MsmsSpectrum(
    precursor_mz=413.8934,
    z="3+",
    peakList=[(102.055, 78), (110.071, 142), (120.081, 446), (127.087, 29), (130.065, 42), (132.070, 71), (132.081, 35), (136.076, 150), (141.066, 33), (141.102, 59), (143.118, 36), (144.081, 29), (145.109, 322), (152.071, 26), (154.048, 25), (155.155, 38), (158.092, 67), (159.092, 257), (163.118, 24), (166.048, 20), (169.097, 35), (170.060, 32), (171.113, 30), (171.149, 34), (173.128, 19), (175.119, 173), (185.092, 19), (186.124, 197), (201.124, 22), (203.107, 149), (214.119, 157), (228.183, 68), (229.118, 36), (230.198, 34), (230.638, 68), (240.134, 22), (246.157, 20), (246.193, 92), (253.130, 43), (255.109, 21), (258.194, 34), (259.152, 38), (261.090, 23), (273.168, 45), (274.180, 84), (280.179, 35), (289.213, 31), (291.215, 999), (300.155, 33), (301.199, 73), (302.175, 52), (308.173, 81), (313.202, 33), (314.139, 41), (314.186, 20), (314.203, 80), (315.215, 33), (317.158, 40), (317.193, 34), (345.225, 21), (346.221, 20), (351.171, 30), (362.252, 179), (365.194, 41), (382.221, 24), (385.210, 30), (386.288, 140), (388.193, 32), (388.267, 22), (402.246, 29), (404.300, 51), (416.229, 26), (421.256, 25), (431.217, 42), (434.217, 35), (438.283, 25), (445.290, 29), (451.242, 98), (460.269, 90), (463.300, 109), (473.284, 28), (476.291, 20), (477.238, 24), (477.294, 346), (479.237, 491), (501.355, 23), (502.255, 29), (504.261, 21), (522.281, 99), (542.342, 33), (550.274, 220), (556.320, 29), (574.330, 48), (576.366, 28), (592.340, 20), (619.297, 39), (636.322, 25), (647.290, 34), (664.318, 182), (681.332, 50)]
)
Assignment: [+144.1021]-YGNANVWK[+144.1021]
Chance of being right: 99%
Calculated monoisotopic mass: 1238.6651 Da
Mass error: -5.5 ppm
Intensity explained: 45%
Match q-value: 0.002
Explained peaks:
y1: 291.215
b3: 479.237
y2: 477.294
whole tag: 145.109
W immonium: 159.092
b4: 550.274
b5: 664.318
Y immonium: 136.076
a4: 522.281
a3: 451.242
y2-NH3: 460.269
b1: 308.173
y2-NH3^2+: 230.638
b2: 365.194
a1: 280.179
b5-NH3: 647.290
y3: 576.366
a5: 636.322

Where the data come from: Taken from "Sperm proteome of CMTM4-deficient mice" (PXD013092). Biological source: Mus musculus. The sample: material: sperm; itraq mix: Cmtm4 knockout and wild type. Digest: trypsin. Run on Q Exactive.